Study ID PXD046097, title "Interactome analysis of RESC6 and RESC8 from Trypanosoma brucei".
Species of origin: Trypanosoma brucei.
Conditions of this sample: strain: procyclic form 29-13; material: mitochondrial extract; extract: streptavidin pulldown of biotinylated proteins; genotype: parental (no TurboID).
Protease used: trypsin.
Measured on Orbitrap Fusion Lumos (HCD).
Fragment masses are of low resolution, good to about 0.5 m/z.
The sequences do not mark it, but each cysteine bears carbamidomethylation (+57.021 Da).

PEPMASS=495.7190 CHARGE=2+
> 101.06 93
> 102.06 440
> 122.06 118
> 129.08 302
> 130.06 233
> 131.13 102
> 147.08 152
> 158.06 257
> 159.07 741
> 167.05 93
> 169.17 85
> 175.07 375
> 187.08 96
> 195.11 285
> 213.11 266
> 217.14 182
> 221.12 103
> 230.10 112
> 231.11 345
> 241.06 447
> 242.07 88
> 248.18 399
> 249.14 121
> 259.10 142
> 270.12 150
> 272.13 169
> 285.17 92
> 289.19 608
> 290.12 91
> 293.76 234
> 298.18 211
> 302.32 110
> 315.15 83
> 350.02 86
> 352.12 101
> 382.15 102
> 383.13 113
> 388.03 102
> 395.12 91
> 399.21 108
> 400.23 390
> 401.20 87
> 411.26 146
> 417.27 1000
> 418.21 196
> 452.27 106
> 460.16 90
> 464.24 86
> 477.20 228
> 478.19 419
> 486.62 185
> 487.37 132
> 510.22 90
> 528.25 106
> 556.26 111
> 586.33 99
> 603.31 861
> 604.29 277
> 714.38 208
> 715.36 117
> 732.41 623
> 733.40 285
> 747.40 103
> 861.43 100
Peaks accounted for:
mz,ion
417.27,y(3)
603.31,y(4)
159.07,immonium W
732.41,y(5)
289.19,y(2)
241.06,b(2)-H2O
102.06,a(1)
400.23,y(3)-NH3
175.07,y(1)
231.11,a(2)
733.40,y(5) isotope
604.29,y(4) isotope
714.38,y(5)-H2O
418.21,y(3) isotope
272.13,y(2)-NH3
259.10,b(2)
556.26,b(4)-H2O
302.32,y(4) 2+
399.21,y(3)-H2O
388.03,b(3)
861.43,y(6)
586.33,y(4)-NH3
401.20,y(3)-NH3 isotope
Matches:
1. EEEWQNR (0.99)
Explained intensity: 56%
Protein: Paraflagellar rod protein (Tb03.5L5.480, Q580U4)
Protein positions: 1070-1076
Protein's organism: Trypanosoma brucei